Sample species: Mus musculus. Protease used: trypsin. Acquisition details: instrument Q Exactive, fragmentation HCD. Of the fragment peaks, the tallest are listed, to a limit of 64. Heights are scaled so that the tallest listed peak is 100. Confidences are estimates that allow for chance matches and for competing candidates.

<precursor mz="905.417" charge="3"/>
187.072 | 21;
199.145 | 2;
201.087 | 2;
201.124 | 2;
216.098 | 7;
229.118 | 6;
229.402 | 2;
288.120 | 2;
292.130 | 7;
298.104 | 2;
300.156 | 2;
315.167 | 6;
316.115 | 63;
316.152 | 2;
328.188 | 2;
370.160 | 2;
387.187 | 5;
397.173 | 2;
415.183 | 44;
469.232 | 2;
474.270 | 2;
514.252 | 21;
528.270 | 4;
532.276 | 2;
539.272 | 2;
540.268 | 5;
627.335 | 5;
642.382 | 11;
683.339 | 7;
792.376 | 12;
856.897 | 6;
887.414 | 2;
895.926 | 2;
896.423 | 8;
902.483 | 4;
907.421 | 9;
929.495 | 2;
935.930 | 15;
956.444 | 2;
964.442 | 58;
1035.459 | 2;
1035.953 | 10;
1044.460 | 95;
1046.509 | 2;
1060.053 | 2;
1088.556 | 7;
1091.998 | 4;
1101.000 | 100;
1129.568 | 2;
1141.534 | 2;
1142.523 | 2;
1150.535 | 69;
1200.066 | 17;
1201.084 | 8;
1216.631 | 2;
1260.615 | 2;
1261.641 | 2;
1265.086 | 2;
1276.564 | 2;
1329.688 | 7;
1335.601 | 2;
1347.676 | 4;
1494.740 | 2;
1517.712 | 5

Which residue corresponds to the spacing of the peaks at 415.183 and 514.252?
Taking the difference yields 99.069, in agreement with valine (V), residue mass 99.068.

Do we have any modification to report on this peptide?
Yes, this peptide carries carbamidomethylation on C7 and carbamidomethylation on C19.

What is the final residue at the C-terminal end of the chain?
It is arginine (R).

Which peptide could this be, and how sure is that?
DAEVVLC[Carbamidomethyl]GGTESMSQSPYC[Carbamidomethyl]VRNVR
Confidence: very high
Runners-up: none close

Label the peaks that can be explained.
187.072 is b2; 199.145 is VV internal; 201.087 is AE internal; 201.124 is EV-CO internal; 216.098 is SQ internal; 229.118 is EV internal; 288.120 is a3; 298.104 is b3-H2O; 300.156 is AEV internal; 316.115 is b3; 328.188 is EVV internal; 387.187 is a4; 397.173 is b4-H2O; 415.183 is b4; 514.252 is b5; 532.276 is y8++; 627.335 is b6; 683.339 is y11++; 792.376 is y13++; 856.897 is y14++; 907.421 is y15++; 935.930 is y16++; 964.442 is y17++; 1035.459 is y18-H2O++; 1035.953 is y18-NH3++; 1044.460 is y18++; 1091.998 is y19-H2O++; 1101.000 is y19++; 1141.534 is y20-H2O++; 1150.535 is y20++; 1200.066 is y21++

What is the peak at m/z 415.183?
The ion b4 accounts for m/z 415.183: the first 4 residues (DAEV), charge 1+.

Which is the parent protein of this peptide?
3-ketoacyl-CoA thiolase, mitochondrial (Acaa2, Q8BWT1), residues 110 to 133.